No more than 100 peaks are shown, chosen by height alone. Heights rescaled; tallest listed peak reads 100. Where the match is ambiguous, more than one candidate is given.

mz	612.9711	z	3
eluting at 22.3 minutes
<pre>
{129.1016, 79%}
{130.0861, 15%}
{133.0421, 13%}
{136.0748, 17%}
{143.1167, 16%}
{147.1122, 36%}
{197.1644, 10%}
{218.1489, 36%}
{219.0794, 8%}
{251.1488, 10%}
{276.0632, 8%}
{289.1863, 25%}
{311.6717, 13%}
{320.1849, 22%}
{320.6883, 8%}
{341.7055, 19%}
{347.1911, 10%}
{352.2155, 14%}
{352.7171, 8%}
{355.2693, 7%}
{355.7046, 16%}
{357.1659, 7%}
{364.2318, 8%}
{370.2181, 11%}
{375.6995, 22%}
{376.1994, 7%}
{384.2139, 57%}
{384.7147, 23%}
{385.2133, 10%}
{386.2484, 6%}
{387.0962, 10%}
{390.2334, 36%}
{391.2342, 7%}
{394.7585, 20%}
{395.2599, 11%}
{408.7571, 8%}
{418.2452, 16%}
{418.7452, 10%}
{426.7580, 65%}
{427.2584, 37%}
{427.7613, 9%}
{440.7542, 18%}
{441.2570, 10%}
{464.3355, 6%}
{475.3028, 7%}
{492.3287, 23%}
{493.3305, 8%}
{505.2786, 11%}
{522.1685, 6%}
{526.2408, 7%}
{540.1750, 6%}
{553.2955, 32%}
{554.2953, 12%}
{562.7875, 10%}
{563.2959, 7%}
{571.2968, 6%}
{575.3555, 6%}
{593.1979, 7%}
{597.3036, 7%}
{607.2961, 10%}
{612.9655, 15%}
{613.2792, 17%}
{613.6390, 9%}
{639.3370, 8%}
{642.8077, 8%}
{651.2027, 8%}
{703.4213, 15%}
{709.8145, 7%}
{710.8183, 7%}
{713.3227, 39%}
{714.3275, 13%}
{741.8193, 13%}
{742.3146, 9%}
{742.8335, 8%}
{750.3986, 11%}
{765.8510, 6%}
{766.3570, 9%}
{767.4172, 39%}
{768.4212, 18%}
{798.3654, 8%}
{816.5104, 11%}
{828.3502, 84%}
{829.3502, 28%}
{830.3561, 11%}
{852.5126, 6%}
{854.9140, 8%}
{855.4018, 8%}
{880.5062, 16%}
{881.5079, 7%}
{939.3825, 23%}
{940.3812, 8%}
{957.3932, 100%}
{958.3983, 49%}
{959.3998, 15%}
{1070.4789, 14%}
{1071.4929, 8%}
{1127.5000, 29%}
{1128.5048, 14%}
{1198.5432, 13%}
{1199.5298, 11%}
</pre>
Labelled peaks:
- y(1)-H2O, 129.10
- y(1)-NH3, 130.09
- C(cam) immonium, 133.04
- Y immonium, 136.07
- y(1), 147.11
- y(2), 218.15
- int. M[Oxidation]A, 219.08
- int. LH, 251.15
- int. DC[Carbamidomethyl], 276.06
- y(3), 289.19
- b(5)-NH3++, 311.67
- b(5)++, 320.18
- b(5)++ M+1, 320.69
- b(6)-NH3++, 347.19
- b(3), 355.27
- b(6)++, 355.70
- y(6)++, 357.17
- int. LLH, 364.23
- b(7)-NH3++, 375.70
- b(7)-NH3++ M+1, 376.20
- b(7)++, 384.21
- b(7)++ M+1, 384.71
- b(7)++ M+2, 385.21
- y(4), 390.23
- y(4) M+1, 391.23
- b(8)++, 440.75
- b(8)++ M+1, 441.26
- a(4), 464.34
- b(4)-NH3, 475.30
- b(4), 492.33
- b(4) M+1, 493.33
- b(9)++, 505.28
- int. DC[Carbamidomethyl]YT, 540.18
- y(5), 553.30
- y(5) M+1, 554.30
- b(10)++, 562.79
- precursor-NH3+++, 607.30
- precursor+++, 612.97
- b(11)++, 642.81
- b(7)-CH4SO, 703.42
- y(6), 713.32
- y(6) M+1, 714.33
- y(13)++, 741.82
- y(13)++ M+1, 742.31
- b(7)-NH3, 750.40
- b(13)-H2O++, 765.85
- b(13)-NH3++, 766.36
- b(7), 767.42
- b(7) M+1, 768.42
- y(14)++, 798.37
- b(8)-CH4SO, 816.51
- y(7), 828.35
- y(7) M+1, 829.35
- y(7) M+2, 830.36
- a(8), 852.51
- y(15)++, 854.91
- b(8), 880.51
- b(8) M+1, 881.51
- y(8)-H2O, 939.38
- y(8)-H2O M+1, 940.38
- y(8), 957.39
- y(8) M+1, 958.40
- y(8) M+2, 959.40
- y(9), 1070.48
- y(10), 1127.50
- y(10) M+1, 1128.50
- y(11), 1198.54
First choice: KLLHM[Oxidation]AGIEDC[Carbamidomethyl]YTAAK
Probability: 0.99
Matched intensity: 76% | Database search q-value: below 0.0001 | Source protein: Small ribosomal subunit protein uS5 (rps-2, P51403) | Residues: 208-223 | Organism: Caenorhabditis elegans

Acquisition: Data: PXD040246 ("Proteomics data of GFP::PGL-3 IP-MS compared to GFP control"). Source species: Caenorhabditis elegans. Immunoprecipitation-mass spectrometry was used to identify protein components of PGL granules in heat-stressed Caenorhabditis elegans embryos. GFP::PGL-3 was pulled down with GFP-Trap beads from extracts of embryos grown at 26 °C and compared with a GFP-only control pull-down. Experimental condition: material: embryos; treatment: heat stress (26 °C); extract: GFP-Trap immunoprecipitation. Digested with trypsin. Mass spectrometer: Orbitrap Exploris 480. Fragmentation method: HCD.